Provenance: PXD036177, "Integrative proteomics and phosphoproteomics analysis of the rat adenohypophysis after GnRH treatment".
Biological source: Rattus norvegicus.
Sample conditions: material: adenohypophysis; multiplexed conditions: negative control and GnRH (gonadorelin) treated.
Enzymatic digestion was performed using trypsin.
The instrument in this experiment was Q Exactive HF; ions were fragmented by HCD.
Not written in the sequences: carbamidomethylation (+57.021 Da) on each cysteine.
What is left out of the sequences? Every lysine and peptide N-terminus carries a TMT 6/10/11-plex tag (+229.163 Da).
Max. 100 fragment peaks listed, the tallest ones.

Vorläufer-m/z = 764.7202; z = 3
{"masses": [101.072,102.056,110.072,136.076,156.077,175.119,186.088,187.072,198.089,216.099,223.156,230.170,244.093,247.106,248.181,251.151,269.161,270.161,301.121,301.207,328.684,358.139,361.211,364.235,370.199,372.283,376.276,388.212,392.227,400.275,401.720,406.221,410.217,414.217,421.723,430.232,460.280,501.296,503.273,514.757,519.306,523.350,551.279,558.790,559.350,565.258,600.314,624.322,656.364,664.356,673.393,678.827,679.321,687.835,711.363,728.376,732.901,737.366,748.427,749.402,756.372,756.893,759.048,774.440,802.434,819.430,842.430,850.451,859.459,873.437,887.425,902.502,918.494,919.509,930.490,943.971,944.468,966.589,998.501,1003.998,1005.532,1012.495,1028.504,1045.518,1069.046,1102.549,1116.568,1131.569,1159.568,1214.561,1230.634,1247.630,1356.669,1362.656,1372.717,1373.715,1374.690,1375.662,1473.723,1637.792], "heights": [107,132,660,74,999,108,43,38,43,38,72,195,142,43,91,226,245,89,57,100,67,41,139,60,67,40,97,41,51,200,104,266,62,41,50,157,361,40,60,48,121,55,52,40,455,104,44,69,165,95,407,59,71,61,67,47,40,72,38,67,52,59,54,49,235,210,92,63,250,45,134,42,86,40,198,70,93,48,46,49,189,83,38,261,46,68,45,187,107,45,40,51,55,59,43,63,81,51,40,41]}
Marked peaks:
156.077  y_1
110.072  imm. H
559.350  b_3
673.393  b_4
460.280  b_2
406.221  y_3
1045.518  b_8
859.459  b_6
269.161  y_2
802.434  b_5
251.151  y_2-H2O
819.430  y_6
930.490  b_7
230.170  cleaved tag
1005.532  y_8
1131.569  a_10
656.364  y_5
244.093  internal-NE
361.211  b_1
887.425  b_15 2+
102.056  imm. E
519.306  y_4
1159.568  b_10
101.072  imm. Q
944.468  b_16 2+ isotope
842.430  b_6-NH3
918.494  y_7
1012.495  b_17 2+
136.076  imm. Y
943.971  b_16 2+
624.322  y_11 2+
1102.549  b_9
328.684  y_5 2+
410.217  y_6 2+
503.273  y_8 2+
364.235  internal-IHL
1362.656  y_12
759.048  p-NH3 3+
1247.630  y_11
1003.998  b_17-NH3 2+
774.440  a_5
1069.046  b_18 2+
1116.568  y_9-NH3
198.089  internal-QS-H2O
186.088  internal-GQ
902.502  a_7
388.212  y_3-H2O
358.139  internal-DGGQ
414.217  internal-YHI
558.790  y_9-NH3 2+
1473.723  b_13
501.296  y_4-H2O
187.072  internal-EG
216.099  internal-QS
1028.504  b_8-NH3
Leading candidate: MVVNEGADGGQSVYHIHLH
Certainty: near certain, 99%
Competing matches: none close
Formula: C97[13C]4H155N28[15N]O30S; Monoisotopic mass: 2291.1320 Da; Error: +3.0 ppm; Intensity explained: 73%; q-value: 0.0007; Protein: Adenosine 5'-monophosphoramidase HINT1 (Hint1, P62959); Location: 96-114; Measured neutral mass: 2291.139 Da; Specificity: one end was not made by the enzyme